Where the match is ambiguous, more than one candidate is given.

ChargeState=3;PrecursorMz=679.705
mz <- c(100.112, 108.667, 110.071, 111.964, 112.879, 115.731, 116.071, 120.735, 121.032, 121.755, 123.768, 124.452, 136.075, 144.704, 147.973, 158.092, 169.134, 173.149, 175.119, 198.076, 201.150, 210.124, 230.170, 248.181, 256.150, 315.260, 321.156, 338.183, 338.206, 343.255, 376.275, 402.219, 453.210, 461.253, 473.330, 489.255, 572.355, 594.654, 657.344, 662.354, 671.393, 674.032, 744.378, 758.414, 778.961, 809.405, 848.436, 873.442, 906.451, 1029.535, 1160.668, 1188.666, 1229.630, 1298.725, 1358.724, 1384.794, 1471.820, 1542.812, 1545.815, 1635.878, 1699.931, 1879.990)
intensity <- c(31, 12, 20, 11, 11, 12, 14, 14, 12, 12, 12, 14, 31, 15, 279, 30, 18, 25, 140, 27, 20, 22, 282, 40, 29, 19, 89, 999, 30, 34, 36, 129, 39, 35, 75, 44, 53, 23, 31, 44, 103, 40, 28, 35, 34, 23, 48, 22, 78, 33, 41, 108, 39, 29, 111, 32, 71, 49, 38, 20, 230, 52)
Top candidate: (tmt)-GDSPASSK(tmt)PVSIDYR (0.99)
Mods: a TMT 6/10/11-plex tag on the N-terminus and a TMT 6/10/11-plex tag on K8 | Theoretical neutral mass: 2036.0944 Da | Matched intensity: 59% | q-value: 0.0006 | Order not shown by the fragments: G1-D2, P4-A5, S7-K8, P9-V10
Peak assignments:
338.183  y2
230.170  tag ion
1699.931  b13
175.119  y1
402.219  b2
1188.666  b8
321.156  y2-NH3
1471.820  b11
489.255  b3
1160.668  a8
674.032  parent-NH3+++
453.210  y3
461.253  a3
1384.794  b10
136.075  Y immonium
657.344  b5
158.092  y1-NH3
744.378  b6
1635.878  y13

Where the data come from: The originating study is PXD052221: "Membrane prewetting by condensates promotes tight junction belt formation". Species sampled: Canis lupus familiaris. Sample details: strain: MDCK-II. Enzyme: trypsin. The measurements were made on Orbitrap Fusion Lumos.